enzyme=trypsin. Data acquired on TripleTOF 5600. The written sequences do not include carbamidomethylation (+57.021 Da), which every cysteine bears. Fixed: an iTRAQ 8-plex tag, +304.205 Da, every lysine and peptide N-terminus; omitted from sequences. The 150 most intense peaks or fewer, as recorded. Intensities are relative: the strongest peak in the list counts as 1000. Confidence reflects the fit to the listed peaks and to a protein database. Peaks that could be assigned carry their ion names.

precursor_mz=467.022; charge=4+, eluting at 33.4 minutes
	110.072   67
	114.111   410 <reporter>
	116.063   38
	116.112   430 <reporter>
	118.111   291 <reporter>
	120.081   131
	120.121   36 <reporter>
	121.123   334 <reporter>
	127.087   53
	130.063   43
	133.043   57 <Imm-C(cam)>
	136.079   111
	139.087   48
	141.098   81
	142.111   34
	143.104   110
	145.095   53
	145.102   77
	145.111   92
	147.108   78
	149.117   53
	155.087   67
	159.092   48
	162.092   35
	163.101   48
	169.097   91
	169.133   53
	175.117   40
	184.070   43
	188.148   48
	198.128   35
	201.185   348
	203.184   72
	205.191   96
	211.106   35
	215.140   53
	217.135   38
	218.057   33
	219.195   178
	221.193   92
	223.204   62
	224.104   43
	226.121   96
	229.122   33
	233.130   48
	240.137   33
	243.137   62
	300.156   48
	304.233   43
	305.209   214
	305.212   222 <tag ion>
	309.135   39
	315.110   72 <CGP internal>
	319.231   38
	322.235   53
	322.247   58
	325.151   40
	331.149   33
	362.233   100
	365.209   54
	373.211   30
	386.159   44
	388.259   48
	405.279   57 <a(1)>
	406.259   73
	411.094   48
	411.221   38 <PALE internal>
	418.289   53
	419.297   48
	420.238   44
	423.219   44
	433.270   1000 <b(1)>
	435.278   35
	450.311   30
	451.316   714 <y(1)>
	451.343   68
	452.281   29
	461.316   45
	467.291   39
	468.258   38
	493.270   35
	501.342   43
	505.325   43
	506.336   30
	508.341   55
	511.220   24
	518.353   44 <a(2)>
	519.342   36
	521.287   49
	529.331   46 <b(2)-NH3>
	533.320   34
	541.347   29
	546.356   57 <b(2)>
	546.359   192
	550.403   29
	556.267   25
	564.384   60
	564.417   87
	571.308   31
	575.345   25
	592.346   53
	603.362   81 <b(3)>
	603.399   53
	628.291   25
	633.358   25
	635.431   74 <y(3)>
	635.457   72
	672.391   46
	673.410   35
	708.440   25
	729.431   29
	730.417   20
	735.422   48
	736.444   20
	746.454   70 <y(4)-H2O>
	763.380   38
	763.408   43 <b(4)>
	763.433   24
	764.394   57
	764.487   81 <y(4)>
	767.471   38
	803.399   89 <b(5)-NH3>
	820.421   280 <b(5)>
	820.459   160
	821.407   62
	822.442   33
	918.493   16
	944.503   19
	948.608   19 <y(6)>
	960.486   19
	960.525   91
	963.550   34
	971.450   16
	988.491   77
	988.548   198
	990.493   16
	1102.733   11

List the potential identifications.
QLGCGPALEALK
Confidence: confident, 99%

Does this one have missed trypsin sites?
The peptide contains none.